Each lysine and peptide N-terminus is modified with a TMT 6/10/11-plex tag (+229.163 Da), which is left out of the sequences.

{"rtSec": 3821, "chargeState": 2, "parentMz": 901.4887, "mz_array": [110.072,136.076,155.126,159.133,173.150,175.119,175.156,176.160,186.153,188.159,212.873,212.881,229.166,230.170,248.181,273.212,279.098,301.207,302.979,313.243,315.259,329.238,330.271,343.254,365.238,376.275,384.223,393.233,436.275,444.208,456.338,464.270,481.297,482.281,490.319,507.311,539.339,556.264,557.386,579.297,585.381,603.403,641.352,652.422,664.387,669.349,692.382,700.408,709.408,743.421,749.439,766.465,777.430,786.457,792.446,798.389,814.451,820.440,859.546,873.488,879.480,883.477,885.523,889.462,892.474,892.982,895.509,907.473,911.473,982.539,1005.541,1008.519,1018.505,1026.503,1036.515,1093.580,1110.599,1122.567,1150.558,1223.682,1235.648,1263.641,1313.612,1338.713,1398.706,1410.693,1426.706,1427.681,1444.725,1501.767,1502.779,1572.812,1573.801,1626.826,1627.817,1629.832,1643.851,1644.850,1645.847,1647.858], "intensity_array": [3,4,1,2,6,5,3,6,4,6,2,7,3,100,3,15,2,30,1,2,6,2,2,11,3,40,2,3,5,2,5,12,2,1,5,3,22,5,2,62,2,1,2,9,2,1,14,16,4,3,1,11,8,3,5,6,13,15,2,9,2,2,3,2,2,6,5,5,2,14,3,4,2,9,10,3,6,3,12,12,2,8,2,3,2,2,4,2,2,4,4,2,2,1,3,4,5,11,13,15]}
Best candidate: AYDLQSENLYK
Conf.: 99%
Formula: C76[13C]8H130N16[15N]2O25
Theoretical neutral mass: 1800.9664 Da
Error: -1.9 ppm
Intensity explained: 64%
Order taken from the database: none
Identified fragments: {"136.076": "immonium Y", "230.170": "tag ion", "273.212": "a1", "279.098": "int. YD", "301.207": "b1", "376.275": "y1", "436.275": "a2", "444.208": "int. DLQS", "464.270": "b2", "539.339": "y2", "579.297": "b3", "652.422": "y3", "664.387": "a4", "692.382": "b4", "749.439": "y4-NH3", "766.465": "y4", "792.446": "a5", "820.440": "b5", "879.480": "a6", "889.462": "b6-H2O", "892.982": "precursor-NH3++", "895.509": "y5", "907.473": "b6", "982.539": "y6", "1008.519": "a7", "1018.505": "b7-H2O", "1036.515": "b7", "1093.580": "y7-NH3", "1110.599": "y7", "1122.567": "a8", "1150.558": "b8", "1223.682": "y8", "1235.648": "a9", "1263.641": "b9", "1338.713": "y9", "1398.706": "a10", "1426.706": "b10", "1501.767": "y10", "1502.779": "y10 13C"}

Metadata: The sample under study is from Equus caballus. The proteins were cleaved with trypsin. For these measurements the instrument was Q Exactive HF.